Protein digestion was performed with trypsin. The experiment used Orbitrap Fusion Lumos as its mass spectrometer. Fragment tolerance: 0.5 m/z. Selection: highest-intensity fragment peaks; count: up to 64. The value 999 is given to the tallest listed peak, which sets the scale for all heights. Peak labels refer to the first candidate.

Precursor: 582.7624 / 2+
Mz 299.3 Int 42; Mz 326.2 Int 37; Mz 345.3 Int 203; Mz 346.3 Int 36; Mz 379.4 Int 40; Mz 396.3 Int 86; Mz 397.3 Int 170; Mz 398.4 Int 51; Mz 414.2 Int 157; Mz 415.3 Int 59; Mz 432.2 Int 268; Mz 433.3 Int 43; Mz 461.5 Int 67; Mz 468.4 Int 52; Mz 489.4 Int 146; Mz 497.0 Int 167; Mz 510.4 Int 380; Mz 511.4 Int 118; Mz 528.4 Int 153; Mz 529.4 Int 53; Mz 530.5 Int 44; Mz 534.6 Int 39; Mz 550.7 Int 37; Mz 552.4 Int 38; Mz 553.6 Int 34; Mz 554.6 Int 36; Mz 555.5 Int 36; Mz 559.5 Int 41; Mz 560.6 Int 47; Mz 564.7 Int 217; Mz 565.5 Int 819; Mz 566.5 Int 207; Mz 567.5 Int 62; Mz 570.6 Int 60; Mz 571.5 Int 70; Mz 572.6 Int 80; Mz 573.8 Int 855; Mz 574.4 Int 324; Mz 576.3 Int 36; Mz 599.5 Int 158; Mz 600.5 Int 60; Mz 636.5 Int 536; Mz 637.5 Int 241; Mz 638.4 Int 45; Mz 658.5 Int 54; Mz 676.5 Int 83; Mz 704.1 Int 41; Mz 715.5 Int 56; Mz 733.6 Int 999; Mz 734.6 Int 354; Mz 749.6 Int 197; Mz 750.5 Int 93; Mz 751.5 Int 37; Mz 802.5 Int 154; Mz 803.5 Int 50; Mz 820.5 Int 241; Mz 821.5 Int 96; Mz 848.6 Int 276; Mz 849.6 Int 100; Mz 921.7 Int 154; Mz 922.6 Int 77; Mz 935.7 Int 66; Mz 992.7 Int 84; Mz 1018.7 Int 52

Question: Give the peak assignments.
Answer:
733.6,y7
573.8,p-H2O(2+)
636.5,y6
734.6,y7 iso1
848.6,y8
432.2,b5
820.5,b9
637.5,y6 iso1
345.3,y3
497.0,y10(2+)
414.2,b5-H2O
802.5,b9-H2O
489.4,y5
849.6,y8 iso1
821.5,b9 iso1
992.7,y10
676.5,b7
935.7,y9
415.3,b5-H2O iso1
658.5,b7-H2O
1018.7,b11
468.4,y9(2+)
803.5,b9-H2O iso1
433.3,b5 iso1
299.3,b4-H2O
554.6,y11(2+)

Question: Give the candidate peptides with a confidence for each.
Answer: GDGSDPFGSPTK
ID confidence: 0.99
Not ruled out: none

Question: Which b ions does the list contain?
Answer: b5, b7, b9 and b11.

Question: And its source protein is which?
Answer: Xylose isomerase (SELMODRAFT_161472, D8T6H4), residues 96 to 107 (not unique: other genes encoding it, 1).